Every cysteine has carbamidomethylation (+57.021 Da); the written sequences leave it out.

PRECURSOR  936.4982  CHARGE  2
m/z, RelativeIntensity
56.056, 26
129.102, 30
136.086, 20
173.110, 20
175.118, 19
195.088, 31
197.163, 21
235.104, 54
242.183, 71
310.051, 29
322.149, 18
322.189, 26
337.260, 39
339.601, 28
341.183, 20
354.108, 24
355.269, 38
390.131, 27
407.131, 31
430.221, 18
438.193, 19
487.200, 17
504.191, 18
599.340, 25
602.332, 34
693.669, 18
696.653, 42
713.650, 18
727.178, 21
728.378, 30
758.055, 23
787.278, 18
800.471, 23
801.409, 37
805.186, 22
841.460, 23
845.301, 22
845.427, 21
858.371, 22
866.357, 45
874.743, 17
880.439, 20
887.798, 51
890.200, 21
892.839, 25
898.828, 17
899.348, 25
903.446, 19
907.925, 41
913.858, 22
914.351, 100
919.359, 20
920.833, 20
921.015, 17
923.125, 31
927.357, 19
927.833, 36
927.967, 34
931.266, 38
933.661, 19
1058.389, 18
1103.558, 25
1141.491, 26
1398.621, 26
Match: IKLEDEIETAQANLER
Confidence: 99%
Mods: none
Theoretical neutral mass: 1870.9636 Da
Precursor error: +9.7 ppm
Share of listed intensity explained: 20%
Bond coverage: 8 of 15
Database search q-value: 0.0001
Protein match: DNA-binding protein (HFX_2883, I3R8J3)
Precursor neutral mass: 1870.982 Da
Fragment ions: 242.18 (b2), 337.26 (b3-H2O), 355.27 (b3), 801.41 (y7), 927.97 (precursor-NH3++), 602.33 (y5), 728.38 (b6), 599.34 (b5), 841.46 (b7), 175.12 (y1)

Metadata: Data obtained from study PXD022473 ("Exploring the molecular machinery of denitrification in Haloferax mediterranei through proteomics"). The sample material stems from Haloferax mediterranei ATCC 33500. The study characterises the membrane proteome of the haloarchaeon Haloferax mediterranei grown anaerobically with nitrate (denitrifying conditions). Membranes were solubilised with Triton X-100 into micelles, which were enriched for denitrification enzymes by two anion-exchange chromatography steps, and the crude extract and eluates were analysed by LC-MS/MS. Protease: trypsin. Which fragmentation method? CID.